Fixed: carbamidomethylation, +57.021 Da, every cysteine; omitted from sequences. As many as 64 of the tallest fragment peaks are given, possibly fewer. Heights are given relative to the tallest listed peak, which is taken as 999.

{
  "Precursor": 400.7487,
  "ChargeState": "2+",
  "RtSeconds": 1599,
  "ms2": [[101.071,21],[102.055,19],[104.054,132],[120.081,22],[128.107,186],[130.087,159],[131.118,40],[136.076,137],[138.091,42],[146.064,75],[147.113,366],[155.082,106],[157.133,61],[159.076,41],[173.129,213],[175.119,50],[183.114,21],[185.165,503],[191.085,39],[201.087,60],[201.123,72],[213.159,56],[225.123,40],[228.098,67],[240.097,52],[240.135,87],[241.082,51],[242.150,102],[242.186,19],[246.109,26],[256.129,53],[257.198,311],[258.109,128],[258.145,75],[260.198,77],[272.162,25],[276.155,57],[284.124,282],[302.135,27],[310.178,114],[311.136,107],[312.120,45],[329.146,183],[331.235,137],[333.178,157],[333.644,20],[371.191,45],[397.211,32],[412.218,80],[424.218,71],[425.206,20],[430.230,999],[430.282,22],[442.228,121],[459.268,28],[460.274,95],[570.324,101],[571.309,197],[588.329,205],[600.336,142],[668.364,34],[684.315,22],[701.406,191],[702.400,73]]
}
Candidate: VLQEAIK
Estimated probability: 0.98
Modified residues: none | Chemical formula: C36H65N9O11 | Matched intensity: 36% | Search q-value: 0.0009 | Observed mass: 799.483 Da
Ions assigned: y1 147.113, y2 260.198, y3 331.235, y4 460.274, y5 588.329, y6 701.406, b2 213.159, y1-NH3 130.087, y2-H2O 242.186, y5-H2O 570.324, y5-NH3 571.309, a2 185.165, int QEA-H2O 311.136, int QEA 329.146, int LQE 371.191, int LQEA 442.228, imm(Q) 101.071, imm(E) 102.055
Probably co-isolated: VTGLPGEK/2 at m/z 400.73, with b2 201.123, b3 258.145, y2 276.155, y3 333.178, y4 430.230, y6 600.336

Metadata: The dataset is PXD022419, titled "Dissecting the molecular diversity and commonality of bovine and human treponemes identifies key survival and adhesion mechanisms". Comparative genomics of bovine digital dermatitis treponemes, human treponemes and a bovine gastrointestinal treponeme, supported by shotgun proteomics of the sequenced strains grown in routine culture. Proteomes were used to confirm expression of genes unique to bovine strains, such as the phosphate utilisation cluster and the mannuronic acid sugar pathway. Protein digestion was performed with trypsin. Data were collected on Q Exactive.